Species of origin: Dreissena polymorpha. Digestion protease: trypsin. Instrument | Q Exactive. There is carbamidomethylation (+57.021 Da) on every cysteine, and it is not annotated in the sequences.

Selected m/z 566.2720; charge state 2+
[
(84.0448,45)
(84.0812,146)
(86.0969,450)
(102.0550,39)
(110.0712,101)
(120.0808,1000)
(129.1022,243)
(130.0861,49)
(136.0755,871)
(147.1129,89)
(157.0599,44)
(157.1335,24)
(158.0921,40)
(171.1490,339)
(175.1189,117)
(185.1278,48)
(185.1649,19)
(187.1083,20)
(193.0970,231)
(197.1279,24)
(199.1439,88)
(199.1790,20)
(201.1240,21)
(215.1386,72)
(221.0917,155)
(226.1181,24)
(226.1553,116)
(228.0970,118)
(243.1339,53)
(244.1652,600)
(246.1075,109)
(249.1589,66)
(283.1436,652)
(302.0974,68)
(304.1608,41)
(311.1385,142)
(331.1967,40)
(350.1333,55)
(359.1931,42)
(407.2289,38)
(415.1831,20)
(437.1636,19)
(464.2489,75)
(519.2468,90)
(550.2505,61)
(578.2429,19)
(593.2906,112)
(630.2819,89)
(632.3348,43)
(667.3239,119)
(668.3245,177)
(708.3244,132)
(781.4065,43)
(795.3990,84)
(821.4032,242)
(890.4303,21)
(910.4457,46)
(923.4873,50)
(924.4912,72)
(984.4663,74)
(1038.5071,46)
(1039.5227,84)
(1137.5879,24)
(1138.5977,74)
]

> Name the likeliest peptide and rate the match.
FYLDEGYPK
Confidence: secure
Alternative assignments: -

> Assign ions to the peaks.
147.1129  y1
244.1652  y2
407.2289  y3
464.2489  y4
593.2906  y5
708.3244  y6
821.4032  y7
984.4663  y8
311.1385  b2
129.1022  y1-H2O
130.0861  y1-NH3
226.1553  y2-H2O
283.1436  a2
193.0970  int(GY-CO)
221.0917  int(GY)
302.0974  int(DEG)
350.1333  int(EGY)
415.1831  int(LDEG)
84.0448  immonium E-H2O
84.0812  immonium K-NH3
86.0969  immonium L/I
102.0550  immonium E
120.0808  immonium F
136.0755  immonium Y

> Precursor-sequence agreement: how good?
The calculated m/z equals 566.2715; accordingly, the error equals +0.9 ppm.

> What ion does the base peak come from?
The ion observed at m/z 120.0808 is immonium F. It represents the immonium ion of phenylalanine.

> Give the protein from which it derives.
Peptidase metallopeptidase domain-containing protein (DPMN_064345, A0A9D4CDF6), residues 409 to 417.

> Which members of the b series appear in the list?
b2.